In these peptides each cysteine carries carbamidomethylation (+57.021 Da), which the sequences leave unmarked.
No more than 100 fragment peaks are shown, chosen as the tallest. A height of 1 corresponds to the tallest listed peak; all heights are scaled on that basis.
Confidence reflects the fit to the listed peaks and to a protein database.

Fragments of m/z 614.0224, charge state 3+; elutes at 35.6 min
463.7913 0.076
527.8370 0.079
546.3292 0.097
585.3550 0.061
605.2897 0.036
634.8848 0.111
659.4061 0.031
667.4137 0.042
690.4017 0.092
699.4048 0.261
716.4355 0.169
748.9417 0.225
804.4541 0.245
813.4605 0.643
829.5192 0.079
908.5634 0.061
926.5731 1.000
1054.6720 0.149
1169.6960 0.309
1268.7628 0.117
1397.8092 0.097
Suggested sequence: TIEVEVDKPLGLTLGQK
Assignment confidence: very strong, 99%
Modifications: none; Intensity explained: 98%; Bonds covered: 11 of 16; Order not shown by the fragments: T1-I2, T13-K17
Fragment matches: 926.5731 y9 | 813.4605 y15++ | 1169.6960 y11 | 699.4048 y13++ | 804.4541 y15-H2O++ | 748.9417 y14++ | 716.4355 y7 | 1054.6720 y10 | 1268.7628 y12 | 634.8848 y12++ | 546.3292 y5 | 1397.8092 y13 | 690.4017 y13-H2O++ | 527.8370 y10++ | 829.5192 y8 | 463.7913 y9++ | 585.3550 y11++ | 908.5634 y9-H2O | 659.4061 y6

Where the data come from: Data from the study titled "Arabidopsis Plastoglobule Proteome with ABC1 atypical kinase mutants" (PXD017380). The origin of the sample is Arabidopsis thaliana. Conditions of this sample: strain: Col-0; time: 2.5 weeks growth; medium: soil, 16 hour photoperiod. Proteins were cut into peptides with trypsin. Spectrometer: Q Exactive.